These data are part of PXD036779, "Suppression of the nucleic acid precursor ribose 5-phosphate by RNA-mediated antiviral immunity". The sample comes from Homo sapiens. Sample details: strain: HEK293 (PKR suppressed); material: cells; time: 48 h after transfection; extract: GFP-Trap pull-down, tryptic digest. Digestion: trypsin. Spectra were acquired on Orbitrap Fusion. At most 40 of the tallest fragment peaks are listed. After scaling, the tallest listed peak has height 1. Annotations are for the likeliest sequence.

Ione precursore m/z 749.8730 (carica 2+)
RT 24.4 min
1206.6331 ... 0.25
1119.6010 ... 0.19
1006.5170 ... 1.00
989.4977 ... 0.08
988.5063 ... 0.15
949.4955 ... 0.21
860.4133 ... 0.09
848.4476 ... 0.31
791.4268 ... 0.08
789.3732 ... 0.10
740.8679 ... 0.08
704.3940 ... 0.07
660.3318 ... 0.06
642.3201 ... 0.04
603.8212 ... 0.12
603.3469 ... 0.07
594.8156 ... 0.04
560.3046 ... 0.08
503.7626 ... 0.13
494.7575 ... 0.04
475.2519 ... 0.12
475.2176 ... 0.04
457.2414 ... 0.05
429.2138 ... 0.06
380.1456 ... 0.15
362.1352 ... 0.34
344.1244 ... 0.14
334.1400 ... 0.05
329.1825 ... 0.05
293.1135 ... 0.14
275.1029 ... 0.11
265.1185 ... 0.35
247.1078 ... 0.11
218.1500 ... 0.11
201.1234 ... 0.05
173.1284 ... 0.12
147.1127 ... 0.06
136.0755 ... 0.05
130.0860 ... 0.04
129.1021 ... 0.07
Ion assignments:
y1-H2O+	129.10
y1-NH3+	130.09
imm. Y	136.08
y1+	147.11
y2-NH3+	201.12
y2+	218.15
a2+	265.12
b2-H2O+	275.10
b2+	293.11
y3-H2O+	329.18
b3-H2O+	362.14
b3+	380.15
y4-H2O+	457.24
b4-H2O+	475.22
y4+	475.25
y10-H2O++	494.76
y10++	503.76
y11++	560.30
y12-H2O++	594.82
y5+	603.35
y12++	603.82
y6+	704.39
prec-H2O++	740.87
y7+	791.43
y8+	848.45
y9+	949.50
y10-H2O+	988.51
y10-NH3+	989.50
y10+	1006.52
y11+	1119.60
y12+	1206.63
Sequence: EYSIGTGSTKQEAK, almost certain, 99%
Modifications: none | Monoisotopic mass: 1497.7311 Da | Explained intensity: 86% | Backbone bonds with an ion: 11 of 13 | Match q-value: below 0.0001 | Source protein: Interferon-induced, double-stranded RNA-activated protein kinase (EIF2AK2, P19525) | Residues: 141-154 | Taxon: Homo sapiens